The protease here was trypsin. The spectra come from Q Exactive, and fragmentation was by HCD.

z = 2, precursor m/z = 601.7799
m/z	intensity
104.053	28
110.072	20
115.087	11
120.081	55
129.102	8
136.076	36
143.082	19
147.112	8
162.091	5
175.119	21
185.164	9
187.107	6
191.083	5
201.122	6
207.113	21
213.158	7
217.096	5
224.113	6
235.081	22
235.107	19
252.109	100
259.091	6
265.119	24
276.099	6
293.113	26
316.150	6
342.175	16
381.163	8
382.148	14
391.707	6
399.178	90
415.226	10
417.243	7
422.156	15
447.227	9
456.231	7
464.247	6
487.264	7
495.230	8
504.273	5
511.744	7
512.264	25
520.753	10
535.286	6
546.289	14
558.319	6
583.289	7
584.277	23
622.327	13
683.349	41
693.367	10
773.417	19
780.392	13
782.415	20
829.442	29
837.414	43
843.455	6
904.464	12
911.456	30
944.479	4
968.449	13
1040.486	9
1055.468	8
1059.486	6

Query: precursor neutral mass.
1201.545 Da. Working: subtract the proton mass 1.00728 from the m/z, then multiply by 2.

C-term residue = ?
Lysine, written K.

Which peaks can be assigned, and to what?
y1 = 147.112, y4 = 464.247, y5 = 535.286, y6 = 622.327, y7 = 693.367, y8 = 780.392, y9 = 837.414, y10 = 968.449, y11 = 1055.468, b2 = 235.107, y1-H2O = 129.102, y4-NH3 = 447.227, y6-CH4SO = 558.319, y9-CH4SO = 773.417, b2-H2O = 217.096, a2 = 207.113, int(SMG) = 276.099, immonium M = 104.053, immonium F = 120.081

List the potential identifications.
FSMGSASAGM[+15.9949]IK (99%)